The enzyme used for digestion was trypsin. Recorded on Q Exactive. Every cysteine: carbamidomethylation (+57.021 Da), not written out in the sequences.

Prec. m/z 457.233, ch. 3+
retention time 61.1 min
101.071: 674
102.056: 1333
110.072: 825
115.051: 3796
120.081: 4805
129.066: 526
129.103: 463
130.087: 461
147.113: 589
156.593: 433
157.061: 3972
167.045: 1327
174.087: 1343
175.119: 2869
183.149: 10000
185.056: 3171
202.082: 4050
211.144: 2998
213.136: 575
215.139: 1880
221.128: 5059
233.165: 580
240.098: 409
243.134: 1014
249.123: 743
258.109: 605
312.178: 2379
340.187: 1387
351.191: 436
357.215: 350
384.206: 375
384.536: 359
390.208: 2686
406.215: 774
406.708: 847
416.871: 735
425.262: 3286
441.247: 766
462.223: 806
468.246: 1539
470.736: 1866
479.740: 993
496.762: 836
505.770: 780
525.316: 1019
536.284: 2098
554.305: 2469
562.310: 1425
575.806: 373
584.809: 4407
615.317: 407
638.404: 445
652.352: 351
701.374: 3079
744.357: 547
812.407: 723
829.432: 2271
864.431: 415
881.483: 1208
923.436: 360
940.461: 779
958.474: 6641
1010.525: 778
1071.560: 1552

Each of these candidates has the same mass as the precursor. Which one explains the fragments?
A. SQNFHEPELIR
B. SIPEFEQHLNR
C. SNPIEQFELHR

C, namely SNPIEQFELHR. Matches (b and y ions) = 1 for A, 1 for B and 15 for C.

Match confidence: 99%
Matched peaks: 175.119 is y1; 312.178 is y2; 156.593 is y2^2; 425.262 is y3; 213.136 is y3^2; 554.305 is y4; 701.374 is y5; 351.191 is y5^2; 829.432 is y6; 958.474 is y7; 479.740 is y7^2; 1071.560 is y8; 536.284 is y8^2; 584.809 is y9^2; 390.208 is y9^3; 202.082 is b2; 812.407 is y6-NH3; 406.215 is y6-H2O^2; 406.708 is y6-NH3^2; 940.461 is y7-H2O; 470.736 is y7-H2O^2; 575.806 is y9-H2O^2; 185.056 is b2-NH3; 174.087 is a2; 183.149 is internal PI-CO; 211.144 is internal PI; 215.139 is internal IE-CO; 240.098 is internal EQ-H2O; 243.134 is internal IE; 258.109 is internal EQ; 340.187 is internal PIE; 468.246 is internal PIEQ; 615.317 is internal PIEQF; 744.357 is internal PIEQFE; 101.071 is immonium Q; 102.056 is immonium E; 110.072 is immonium H; 120.081 is immonium F